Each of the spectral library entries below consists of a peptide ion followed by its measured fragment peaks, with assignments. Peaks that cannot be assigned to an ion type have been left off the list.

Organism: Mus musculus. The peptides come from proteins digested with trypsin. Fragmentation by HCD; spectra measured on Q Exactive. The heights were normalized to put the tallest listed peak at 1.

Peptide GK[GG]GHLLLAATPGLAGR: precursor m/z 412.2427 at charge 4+
115.086;0.07 <int AA-28>
127.087;0.11 <int PG-28>
143.082;0.06 <int AA>
155.081;0.26 <int PG>
157.133;0.07 <int LA-28>
158.092;0.12 <y1-17>
173.092;0.03 <int AT>
175.119;0.25 <y1>
185.128;0.11 <int LA>
199.180;0.08 <int LL-28>
215.114;0.07 <y2-17>
227.176;0.08 <int LL>
232.141;0.18 <y2>
268.165;0.09 <int PGL>
285.671;0.80 <y6^2>
303.177;0.61 <y3>
308.172;0.03 <int GHL>
360.711;0.09 <b6^2>
416.261;0.28 <y4>
417.254;0.26 <b7^2>
452.771;0.27 <b8^2>
473.282;1.00 <y5>
488.289;0.13 <b9^2>
538.814;0.03 <b10^2>
553.314;0.03 <y6-17>
570.335;0.70 <y6>
607.325;0.08 <b5>
663.394;0.03 <b13-18^2>
720.415;0.16 <b6>
833.498;0.14 <b7>
904.536;0.18 <b8>
975.575;0.13 <b9>
Confidence in the match: 0.99

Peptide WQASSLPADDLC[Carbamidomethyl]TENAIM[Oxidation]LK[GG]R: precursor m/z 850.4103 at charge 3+
175.119;0.28 <y1>
200.102;0.05 <int QA>
228.097;0.14 <int ASS-18>
246.108;0.04 <int ASS>
284.122;0.14 <int PAD>
287.149;0.04 <a2>
298.118;0.51 <b2-17>
315.145;0.59 <b2>
369.154;0.04 <b3-17>
386.182;0.21 <b3>
399.151;0.40 <int PADD>
417.255;0.17 <y2>
512.235;0.21 <int PADDL>
530.341;0.17 <y3>
603.317;0.04 <y9^2>
613.378;0.16 <y4-64>
655.316;0.09 <b6-18>
656.310;0.04 <b6-17>
672.266;0.08 <int PADDLC[Carbamidomethyl]>
673.329;0.13 <b6>
677.371;0.32 <y4>
726.462;0.13 <y5-64>
790.462;0.35 <y5>
797.501;0.05 <y6-64>
854.891;0.03 <y13^2>
861.493;0.17 <y6>
906.949;0.24 <y15-64^2>
911.541;0.13 <y7-64>
929.944;0.09 <y15-18^2>
930.437;0.16 <y15-17^2>
938.946;1.00 <y15^2>
975.540;0.30 <y7>
995.493;0.08 <y16^2>
1040.577;0.10 <y8-64>
1071.474;0.04 <b10>
1104.584;0.19 <y8>
1109.533;0.03 <y19-17^2>
1118.044;0.09 <y19^2>
1205.629;0.34 <y9>
1301.657;0.08 <y10-64>
1365.667;0.25 <y10>
1478.735;0.04 <y11>
1593.765;0.08 <y12>
1708.788;0.05 <y13>
1779.838;0.04 <y14>
1812.881;0.10 <y15-64>
1876.893;0.21 <y15>
Confidence in the match: 0.99

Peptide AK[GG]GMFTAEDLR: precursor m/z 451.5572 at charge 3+
102.055;0.08 <imm(E)>
104.053;0.03 <imm(M)>
120.081;0.80 <imm(F)>
145.097;0.08 <int TA-28>
158.092;0.03 <y1-17>
173.092;0.13 <int TA>
175.119;0.27 <y1>
201.087;0.03 <int AE>
271.175;0.05 <y2-17>
288.203;1.00 <y2>
352.680;0.03 <y6^2>
366.679;0.05 <b6-18^2>
375.680;0.03 <b6^2>
403.229;0.26 <y3>
417.209;0.04 <y7-18^2>
431.205;0.03 <int K[GG]GM>
467.209;0.02 <b8-17^2>
502.244;0.17 <b4>
532.272;0.41 <y4>
603.309;0.54 <y5>
631.300;0.02 <b5-18>
649.311;0.16 <b5>
686.344;0.03 <y6-18>
704.354;0.24 <y6>
732.349;0.08 <b6-18>
803.383;0.03 <b7-18>
851.427;0.03 <y7>
Confidence in the match: 0.99

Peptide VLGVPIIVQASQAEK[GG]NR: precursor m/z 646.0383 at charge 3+
175.118;0.07 <y1>
183.149;0.50 <int PI-28>
185.164;0.69 <a2>
211.144;0.59 <int PI>
213.159;0.44 <b2>
270.180;1.00 <b3>
324.227;0.35 <int PII>
423.296;0.10 <int VPII>
551.357;0.09 <int PIIVQ>
564.275;0.11 <y9-18^2>
660.332;0.09 <y4>
731.378;0.26 <y5>
784.430;0.38 <y13^2>
946.466;0.40 <y7>
1017.503;0.60 <y8>
1145.557;0.57 <y9>
1244.632;0.44 <y10>
1357.701;0.23 <y11>
Confidence in the match: 0.99

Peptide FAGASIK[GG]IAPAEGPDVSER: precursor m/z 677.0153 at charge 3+
141.102;0.21 <int AP-28>
169.097;0.10 <int AP>
175.119;0.07 <y1>
191.118;0.30 <a2>
213.086;0.05 <int PD>
219.113;0.21 <b2>
276.134;0.11 <b3>
298.141;0.07 <int PAE>
351.676;0.08 <y6^2>
356.225;0.06 <int IK[GG]>
391.191;0.07 <y3>
427.268;0.10 <int K[GG]IA>
490.261;0.29 <y4>
528.750;0.34 <y10^2>
605.286;0.06 <y5>
702.341;0.26 <y6>
759.365;0.62 <y7>
888.403;0.31 <y8>
1056.495;1.00 <y10>
1240.615;0.18 <y12>
Confidence in the match: 0.99